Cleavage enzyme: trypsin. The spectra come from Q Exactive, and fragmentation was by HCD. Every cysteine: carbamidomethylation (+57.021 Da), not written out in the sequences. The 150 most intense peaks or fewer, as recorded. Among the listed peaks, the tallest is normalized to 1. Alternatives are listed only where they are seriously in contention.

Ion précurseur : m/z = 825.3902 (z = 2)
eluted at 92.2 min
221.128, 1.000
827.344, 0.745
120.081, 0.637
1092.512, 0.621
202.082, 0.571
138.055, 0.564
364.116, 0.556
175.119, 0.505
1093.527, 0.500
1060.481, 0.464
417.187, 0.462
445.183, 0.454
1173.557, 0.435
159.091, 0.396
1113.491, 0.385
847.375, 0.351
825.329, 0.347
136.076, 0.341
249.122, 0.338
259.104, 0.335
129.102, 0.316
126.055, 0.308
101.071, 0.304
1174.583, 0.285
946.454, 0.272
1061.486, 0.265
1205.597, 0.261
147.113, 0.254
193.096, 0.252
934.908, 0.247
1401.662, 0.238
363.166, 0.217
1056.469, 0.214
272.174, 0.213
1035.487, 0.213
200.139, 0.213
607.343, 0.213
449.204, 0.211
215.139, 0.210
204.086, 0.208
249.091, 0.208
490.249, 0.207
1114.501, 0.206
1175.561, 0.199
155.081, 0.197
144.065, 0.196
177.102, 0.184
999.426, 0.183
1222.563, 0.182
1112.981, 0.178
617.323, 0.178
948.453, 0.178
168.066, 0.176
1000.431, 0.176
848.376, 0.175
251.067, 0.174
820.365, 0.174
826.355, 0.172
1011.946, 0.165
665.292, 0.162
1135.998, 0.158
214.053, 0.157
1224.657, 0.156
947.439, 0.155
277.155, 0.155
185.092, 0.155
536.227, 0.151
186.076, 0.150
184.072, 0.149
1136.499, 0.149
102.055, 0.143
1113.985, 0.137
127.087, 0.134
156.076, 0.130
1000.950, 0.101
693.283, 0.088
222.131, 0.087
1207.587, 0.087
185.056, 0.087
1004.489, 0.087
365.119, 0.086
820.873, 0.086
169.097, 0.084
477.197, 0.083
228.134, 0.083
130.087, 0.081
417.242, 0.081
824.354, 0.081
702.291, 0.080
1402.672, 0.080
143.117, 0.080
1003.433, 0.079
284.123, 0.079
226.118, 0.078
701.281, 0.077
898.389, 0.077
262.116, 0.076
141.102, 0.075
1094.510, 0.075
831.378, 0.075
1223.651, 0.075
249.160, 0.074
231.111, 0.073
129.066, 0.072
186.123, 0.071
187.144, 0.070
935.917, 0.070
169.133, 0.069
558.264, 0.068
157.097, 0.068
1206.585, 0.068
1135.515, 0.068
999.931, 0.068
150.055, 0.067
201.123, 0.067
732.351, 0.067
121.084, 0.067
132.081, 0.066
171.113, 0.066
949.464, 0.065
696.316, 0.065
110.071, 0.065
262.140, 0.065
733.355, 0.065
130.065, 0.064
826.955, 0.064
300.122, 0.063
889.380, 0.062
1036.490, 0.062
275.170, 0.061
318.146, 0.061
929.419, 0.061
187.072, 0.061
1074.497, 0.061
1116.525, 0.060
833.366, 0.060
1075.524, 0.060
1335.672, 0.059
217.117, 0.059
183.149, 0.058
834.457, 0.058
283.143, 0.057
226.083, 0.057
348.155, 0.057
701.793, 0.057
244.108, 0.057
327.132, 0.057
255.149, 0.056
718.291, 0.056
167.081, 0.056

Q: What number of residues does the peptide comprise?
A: It contains 14 residues.

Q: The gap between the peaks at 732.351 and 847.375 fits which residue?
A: It works out to 115.024, which fits aspartate (D) (residue mass 115.027).

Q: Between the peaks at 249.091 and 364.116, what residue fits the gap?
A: The spacing comes out at 115.025. That corresponds to aspartate (D), residue mass 115.027.

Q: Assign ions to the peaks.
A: 175.119: y1, 417.242: y3, 617.323: y5, 732.351: y6, 847.375: y7, 946.454: y8, 1060.481: y9, 1173.557: y10, 1401.662: y12, 249.091: b2, 364.116: b3, 477.197: b4, 929.419: y8-NH3, 185.092: b2-CH4SO, 449.204: a4, 102.055: immonium E, 365.119: b3 M+1, 848.376: y7 M+1, 1061.486: y9 M+1, 1402.672: y12 M+1

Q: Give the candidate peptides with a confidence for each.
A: TM(ox)DILNVDDAELER (prob. 99%)

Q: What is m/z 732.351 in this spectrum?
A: m/z 732.351 corresponds to y6, i.e. the last 6 residues (DAELER), charge 1+.

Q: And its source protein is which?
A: dihydroxy-acid dehydratase (D9Q98_003775, A0A9D4TQX3), residues 566 to 579.